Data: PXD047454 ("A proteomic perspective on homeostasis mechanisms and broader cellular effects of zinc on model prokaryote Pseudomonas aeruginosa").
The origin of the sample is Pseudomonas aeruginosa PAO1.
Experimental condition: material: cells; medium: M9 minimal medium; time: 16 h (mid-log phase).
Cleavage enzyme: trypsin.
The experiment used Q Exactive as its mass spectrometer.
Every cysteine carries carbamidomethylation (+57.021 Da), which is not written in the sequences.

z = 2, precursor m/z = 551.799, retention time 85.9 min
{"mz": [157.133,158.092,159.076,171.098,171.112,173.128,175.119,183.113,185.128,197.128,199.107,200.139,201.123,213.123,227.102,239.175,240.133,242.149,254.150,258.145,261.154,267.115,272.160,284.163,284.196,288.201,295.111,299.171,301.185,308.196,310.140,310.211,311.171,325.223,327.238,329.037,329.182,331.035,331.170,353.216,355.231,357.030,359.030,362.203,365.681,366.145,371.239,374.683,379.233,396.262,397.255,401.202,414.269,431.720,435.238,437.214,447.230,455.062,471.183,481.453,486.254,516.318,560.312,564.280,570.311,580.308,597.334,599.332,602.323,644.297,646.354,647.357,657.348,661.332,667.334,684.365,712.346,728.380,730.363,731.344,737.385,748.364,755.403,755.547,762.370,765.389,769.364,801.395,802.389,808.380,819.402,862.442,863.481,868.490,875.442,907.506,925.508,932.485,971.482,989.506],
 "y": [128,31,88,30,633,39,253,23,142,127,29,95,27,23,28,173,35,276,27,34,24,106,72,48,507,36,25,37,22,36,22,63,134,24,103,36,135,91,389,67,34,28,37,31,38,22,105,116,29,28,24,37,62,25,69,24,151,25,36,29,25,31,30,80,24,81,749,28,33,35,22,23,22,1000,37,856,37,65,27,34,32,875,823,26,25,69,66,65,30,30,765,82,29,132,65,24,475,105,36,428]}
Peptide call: IGLASPEM[+15.9949]IR
Assignment confidence: 99%
Modified residues: oxidation on M8 | Theoretical neutral mass: 1101.5852 Da | Explained intensity: 77% | Cleavages seen: 9 of 9 | From protein: DNA-directed RNA polymerase subunit beta' (rpoC, Q9HWC9) | Precursor neutral mass: 1101.583 Da | Order taken from the database: none
Fragment ions: {"175.119": "y1+", "288.201": "y2+", "435.238": "y3+", "564.280": "y4+", "661.332": "y5+", "331.170": "y5++", "748.364": "y6+", "374.683": "y6++", "819.402": "y7+", "932.485": "y8+", "989.506": "y9+", "171.112": "b2+", "284.196": "b3+", "355.231": "b4+", "158.092": "y1-NH3+", "371.239": "y3-CH4SO+", "597.334": "y5-CH4SO+", "299.171": "y5-CH4SO++", "684.365": "y6-CH4SO+", "731.344": "y6-NH3+", "365.681": "y6-H2O++", "755.403": "y7-CH4SO+", "801.395": "y7-H2O+", "401.202": "y7-H2O++", "868.490": "y8-CH4SO+", "925.508": "y9-CH4SO+", "486.254": "y9-H2O++", "327.238": "a4+", "157.133": "LA-CO internal", "159.076": "AS internal", "185.128": "LA internal", "199.107": "PE-CO internal", "227.102": "PE internal", "242.149": "GLA internal", "254.150": "LAS-H2O internal", "272.160": "LAS internal", "329.182": "GLAS internal"}